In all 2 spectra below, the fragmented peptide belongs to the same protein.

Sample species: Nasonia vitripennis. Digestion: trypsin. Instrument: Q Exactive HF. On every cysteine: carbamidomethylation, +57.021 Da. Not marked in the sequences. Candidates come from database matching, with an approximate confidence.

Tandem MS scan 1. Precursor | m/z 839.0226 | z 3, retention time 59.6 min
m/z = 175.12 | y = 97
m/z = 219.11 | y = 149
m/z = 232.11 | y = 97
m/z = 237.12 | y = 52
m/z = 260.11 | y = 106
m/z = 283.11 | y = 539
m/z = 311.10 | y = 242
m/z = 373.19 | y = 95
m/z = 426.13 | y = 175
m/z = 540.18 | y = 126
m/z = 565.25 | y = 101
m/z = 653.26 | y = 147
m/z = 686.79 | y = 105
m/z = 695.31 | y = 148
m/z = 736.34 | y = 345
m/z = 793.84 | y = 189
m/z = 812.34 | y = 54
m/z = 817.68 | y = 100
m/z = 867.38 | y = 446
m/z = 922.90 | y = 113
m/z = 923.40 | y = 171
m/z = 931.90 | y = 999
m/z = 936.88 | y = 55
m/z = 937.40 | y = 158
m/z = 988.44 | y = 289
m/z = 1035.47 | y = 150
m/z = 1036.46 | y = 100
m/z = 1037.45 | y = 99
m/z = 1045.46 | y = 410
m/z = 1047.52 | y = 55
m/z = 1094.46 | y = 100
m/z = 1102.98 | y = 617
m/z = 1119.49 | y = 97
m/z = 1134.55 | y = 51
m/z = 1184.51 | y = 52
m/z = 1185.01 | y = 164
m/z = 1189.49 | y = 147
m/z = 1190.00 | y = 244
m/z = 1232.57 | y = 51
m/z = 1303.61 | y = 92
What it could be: {"M[+15.9949]YDNIEFDVNEYRDTCGTTR": "99%"}
Marked peaks: 175.12 (y1); 695.31 (y6); 565.25 (y9^2); 686.79 (y11^2); 736.34 (y12^2); 793.84 (y13^2); 867.38 (y14^2); 931.90 (y15^2); 988.44 (y16^2); 1045.46 (y17^2); 1102.98 (y18^2); 1184.51 (y19^2); 311.10 (b2); 426.13 (b3); 540.18 (b4); 653.26 (b5); 922.90 (y15-H2O^2); 1036.46 (y17-H2O^2); 1094.46 (y18-NH3^2); 283.11 (a2); 923.40 (y15-H2O^2 isotope)

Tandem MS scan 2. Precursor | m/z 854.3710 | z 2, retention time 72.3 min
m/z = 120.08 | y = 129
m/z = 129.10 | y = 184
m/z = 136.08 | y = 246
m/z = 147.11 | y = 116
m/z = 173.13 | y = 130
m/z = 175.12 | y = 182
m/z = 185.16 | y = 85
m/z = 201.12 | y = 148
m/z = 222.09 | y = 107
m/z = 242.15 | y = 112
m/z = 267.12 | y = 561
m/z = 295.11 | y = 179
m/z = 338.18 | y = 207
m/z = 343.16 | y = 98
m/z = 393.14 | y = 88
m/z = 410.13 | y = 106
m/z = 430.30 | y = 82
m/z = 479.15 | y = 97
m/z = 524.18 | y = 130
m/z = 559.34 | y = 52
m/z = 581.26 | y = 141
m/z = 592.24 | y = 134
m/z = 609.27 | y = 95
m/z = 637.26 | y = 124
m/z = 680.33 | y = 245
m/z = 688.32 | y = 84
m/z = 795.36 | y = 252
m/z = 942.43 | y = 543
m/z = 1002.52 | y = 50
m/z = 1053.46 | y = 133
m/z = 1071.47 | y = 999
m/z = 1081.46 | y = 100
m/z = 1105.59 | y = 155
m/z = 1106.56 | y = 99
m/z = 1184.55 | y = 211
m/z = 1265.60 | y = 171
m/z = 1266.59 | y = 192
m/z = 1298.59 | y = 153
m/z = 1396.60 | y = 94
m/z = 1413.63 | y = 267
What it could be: {"MYDNIEFDVNEYR": "99%"}
Marked peaks: 175.12 (y1); 338.18 (y2); 581.26 (y4); 680.33 (y5); 795.36 (y6); 942.43 (y7); 1071.47 (y8); 1184.55 (y9); 1298.59 (y10); 1413.63 (y11); 295.11 (b2); 410.13 (b3); 524.18 (b4); 637.26 (b5); 1053.46 (y8-H2O); 1396.60 (y11-NH3); 267.12 (a2); 609.27 (a5); 343.16 (internal DNI); 393.14 (internal YDN); 120.08 (immonium F); 136.08 (immonium Y)

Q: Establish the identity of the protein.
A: Peptidase M20 dimerisation domain-containing protein (A0A7M7HCK2).

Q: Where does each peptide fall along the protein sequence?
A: MYDNIEFDVNEYR (279-291), MYDNIEFDVNEYRDTCGTTR (279-298).

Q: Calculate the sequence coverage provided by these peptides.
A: They account for 20 of the protein's 477 residues (4%).